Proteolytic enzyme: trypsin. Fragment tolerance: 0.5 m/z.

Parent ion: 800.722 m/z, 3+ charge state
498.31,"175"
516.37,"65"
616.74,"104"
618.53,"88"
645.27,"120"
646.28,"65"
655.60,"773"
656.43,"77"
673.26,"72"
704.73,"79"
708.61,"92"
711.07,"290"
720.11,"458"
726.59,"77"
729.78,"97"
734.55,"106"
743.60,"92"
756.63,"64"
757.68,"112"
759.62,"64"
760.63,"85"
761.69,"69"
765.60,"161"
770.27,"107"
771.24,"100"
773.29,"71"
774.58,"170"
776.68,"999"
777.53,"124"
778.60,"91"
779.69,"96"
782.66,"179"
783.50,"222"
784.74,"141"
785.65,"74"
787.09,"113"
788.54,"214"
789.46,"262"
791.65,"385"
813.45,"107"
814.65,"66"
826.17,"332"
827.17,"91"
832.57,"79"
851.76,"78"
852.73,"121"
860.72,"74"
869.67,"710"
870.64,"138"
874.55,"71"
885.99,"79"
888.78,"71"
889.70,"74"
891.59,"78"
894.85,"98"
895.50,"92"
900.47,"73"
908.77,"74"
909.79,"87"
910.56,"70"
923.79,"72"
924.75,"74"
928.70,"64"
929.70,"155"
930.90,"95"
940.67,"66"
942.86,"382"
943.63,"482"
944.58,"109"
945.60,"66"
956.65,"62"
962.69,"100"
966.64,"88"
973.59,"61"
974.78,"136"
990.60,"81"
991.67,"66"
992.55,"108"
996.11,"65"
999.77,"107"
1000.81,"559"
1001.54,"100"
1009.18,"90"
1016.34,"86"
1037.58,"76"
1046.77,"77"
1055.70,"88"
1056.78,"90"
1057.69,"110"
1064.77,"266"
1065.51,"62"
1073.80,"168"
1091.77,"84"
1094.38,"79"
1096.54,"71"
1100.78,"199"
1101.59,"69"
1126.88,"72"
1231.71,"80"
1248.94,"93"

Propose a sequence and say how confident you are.
EASLDFSVLEPDSNHLDVDIGK [99%]

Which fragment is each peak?
498.31 is b5-H2O | 516.37 is b5 | 645.27 is b6-H2O | 655.60 is y12^2 | 720.11 is y13^2 | 759.62 is y7 | 776.68 is y14^2 | 826.17 is y15^2 | 869.67 is y16^2 | 942.86 is y17^2 | 1000.81 is y18^2 | 1100.78 is y20^2

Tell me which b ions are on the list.
b5.

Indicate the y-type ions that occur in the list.
y7, y12, y13, y14, y15, y16, y17, y18 and y20.

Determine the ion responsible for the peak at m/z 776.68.
The signal at m/z 776.68 corresponds to y14^2, namely the last 14 residues (LEPDSNHLDVDIGK), charge 2+.

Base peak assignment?
Peak at m/z 776.68, assigned y14^2: the last 14 residues (LEPDSNHLDVDIGK), charge 2+.